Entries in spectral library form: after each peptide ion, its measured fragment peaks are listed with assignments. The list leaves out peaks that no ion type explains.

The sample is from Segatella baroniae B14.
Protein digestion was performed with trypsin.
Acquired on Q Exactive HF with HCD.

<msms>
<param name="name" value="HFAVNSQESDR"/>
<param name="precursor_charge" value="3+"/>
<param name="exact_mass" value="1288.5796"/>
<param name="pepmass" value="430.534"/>
<peaks>
  <ion mz="506.220" intensity="1.000" ann="y4"/>
  <ion mz="377.178" intensity="0.713" ann="y3"/>
  <ion mz="356.171" intensity="0.710" ann="b3"/>
  <ion mz="455.240" intensity="0.695" ann="b4"/>
  <ion mz="285.134" intensity="0.649" ann="b2"/>
  <ion mz="175.119" intensity="0.614" ann="y1"/>
  <ion mz="338.161" intensity="0.456" ann="b3-H2O"/>
  <ion mz="617.253" intensity="0.438" ann="y5-NH3"/>
  <ion mz="110.072" intensity="0.428" ann="imm. H"/>
  <ion mz="569.283" intensity="0.403" ann="b5"/>
  <ion mz="102.055" intensity="0.293" ann="imm. E"/>
  <ion mz="101.071" intensity="0.199" ann="imm. Q"/>
  <ion mz="257.139" intensity="0.196" ann="a2"/>
  <ion mz="634.281" intensity="0.170" ann="y5"/>
  <ion mz="258.108" intensity="0.170" ann="QE internal"/>
  <ion mz="427.245" intensity="0.154" ann="a4"/>
  <ion mz="721.313" intensity="0.123" ann="y6"/>
</peaks>
</msms>
Reliability: 0.99

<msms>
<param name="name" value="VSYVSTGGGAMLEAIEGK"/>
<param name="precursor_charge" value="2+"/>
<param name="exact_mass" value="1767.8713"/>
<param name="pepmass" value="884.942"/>
<peaks>
  <ion mz="136.076" intensity="1.000" ann="imm. Y"/>
  <ion mz="1320.645" intensity="0.677" ann="y14"/>
  <ion mz="332.160" intensity="0.605" ann="b3-H2O"/>
  <ion mz="1132.565" intensity="0.469" ann="y12"/>
  <ion mz="1233.612" intensity="0.337" ann="y13"/>
  <ion mz="350.171" intensity="0.316" ann="b3"/>
  <ion mz="517.297" intensity="0.245" ann="y5"/>
  <ion mz="1075.542" intensity="0.208" ann="y11"/>
  <ion mz="129.102" intensity="0.206" ann="y1-H2O"/>
  <ion mz="646.338" intensity="0.174" ann="y6"/>
  <ion mz="759.424" intensity="0.147" ann="y7"/>
  <ion mz="147.113" intensity="0.140" ann="y1"/>
  <ion mz="187.108" intensity="0.137" ann="b2"/>
  <ion mz="315.166" intensity="0.133" ann="y3-H2O"/>
  <ion mz="204.134" intensity="0.125" ann="y2"/>
  <ion mz="446.261" intensity="0.107" ann="y4"/>
</peaks>
</msms>
Reliability: 0.99